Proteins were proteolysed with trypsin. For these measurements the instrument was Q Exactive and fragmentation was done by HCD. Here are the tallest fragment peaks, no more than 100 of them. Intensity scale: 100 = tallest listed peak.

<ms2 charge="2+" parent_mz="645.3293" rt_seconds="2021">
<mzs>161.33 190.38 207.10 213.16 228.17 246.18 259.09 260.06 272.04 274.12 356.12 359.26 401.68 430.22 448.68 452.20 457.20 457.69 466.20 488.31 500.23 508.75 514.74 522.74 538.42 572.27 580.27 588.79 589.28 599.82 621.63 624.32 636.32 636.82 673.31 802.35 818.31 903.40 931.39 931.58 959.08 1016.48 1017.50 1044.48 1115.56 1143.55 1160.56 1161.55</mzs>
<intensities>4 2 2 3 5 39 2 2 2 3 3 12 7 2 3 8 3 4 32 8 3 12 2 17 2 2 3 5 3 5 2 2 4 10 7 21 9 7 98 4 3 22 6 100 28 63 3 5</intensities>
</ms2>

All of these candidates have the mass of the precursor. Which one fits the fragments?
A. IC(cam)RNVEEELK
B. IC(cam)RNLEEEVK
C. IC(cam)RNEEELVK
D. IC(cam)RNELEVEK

Answer: C
Matched b and y ions by option: 5 for A, 8 for B, 14 for C and 6 for D.

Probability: 0.99
Peak annotations: 213.16 = int LV | 228.17 = y2-H2O | 246.18 = y2 | 259.09 = int EE | 274.12 = b2 | 359.26 = y3 | 401.68 = b6 2+ | 430.22 = b3 | 457.20 = b7-H2O 2+ | 457.69 = b7-NH3 2+ | 466.20 = b7 2+ | 488.31 = y4 | 522.74 = b8 2+ | 580.27 = y9-NH3 2+ | 588.79 = y9 2+ | 636.32 = precursor-H2O 2+ | 636.82 = precursor-NH3 2+ | 673.31 = b5 | 802.35 = b6 | 903.40 = a7 | 931.39 = b7 | 1016.48 = a8 | 1044.48 = b8 | 1115.56 = a9 | 1143.55 = b9